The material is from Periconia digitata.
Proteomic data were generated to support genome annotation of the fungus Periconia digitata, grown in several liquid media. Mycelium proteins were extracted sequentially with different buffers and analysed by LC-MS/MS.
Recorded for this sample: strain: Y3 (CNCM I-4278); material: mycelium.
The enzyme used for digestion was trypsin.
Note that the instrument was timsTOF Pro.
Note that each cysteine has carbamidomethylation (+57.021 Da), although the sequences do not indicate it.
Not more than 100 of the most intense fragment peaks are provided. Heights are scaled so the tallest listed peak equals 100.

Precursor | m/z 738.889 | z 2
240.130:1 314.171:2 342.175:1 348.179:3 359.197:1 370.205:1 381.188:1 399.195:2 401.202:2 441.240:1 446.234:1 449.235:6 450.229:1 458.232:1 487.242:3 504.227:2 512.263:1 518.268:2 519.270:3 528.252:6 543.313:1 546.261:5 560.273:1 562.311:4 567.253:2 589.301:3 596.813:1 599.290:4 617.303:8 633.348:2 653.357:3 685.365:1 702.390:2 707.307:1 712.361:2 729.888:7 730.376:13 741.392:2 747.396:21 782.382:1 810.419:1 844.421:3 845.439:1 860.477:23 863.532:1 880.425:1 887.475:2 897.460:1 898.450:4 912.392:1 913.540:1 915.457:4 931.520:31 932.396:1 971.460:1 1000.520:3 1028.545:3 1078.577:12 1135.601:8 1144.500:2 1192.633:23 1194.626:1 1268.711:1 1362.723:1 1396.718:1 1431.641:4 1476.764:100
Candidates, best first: {"GGGLGGFALNALTGGSK": 0.99}
PTMs: none
Calculated monoisotopic mass: 1475.7732 Da
Share of listed intensity explained: 86%
Bond coverage: 12 of 16
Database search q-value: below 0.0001
Taxon: Periconia digitata
Precursor neutral mass: 1475.763 Da
Fragment annotation: {"342.175": "b5", "348.179": "y4", "370.205": "ALNA internal", "381.188": "b6-H2O", "399.195": "b6", "446.234": "FALN internal", "449.235": "y5", "518.268": "a7", "528.252": "b7-H2O", "546.261": "b7", "562.311": "y6", "589.301": "a8", "596.813": "y13^2", "599.290": "b8-H2O", "617.303": "b8", "633.348": "y7", "653.357": "y14^2", "702.390": "a9", "712.361": "b9-H2O", "729.888": "parent-H2O^2", "730.376": "b9", "747.396": "y8", "844.421": "b10", "860.477": "y9", "897.460": "b11-H2O", "898.450": "b11-NH3", "915.457": "b11", "931.520": "y10", "1028.545": "b12", "1078.577": "y11", "1135.601": "y12", "1192.633": "y13", "1362.723": "y15", "1476.764": "parent"}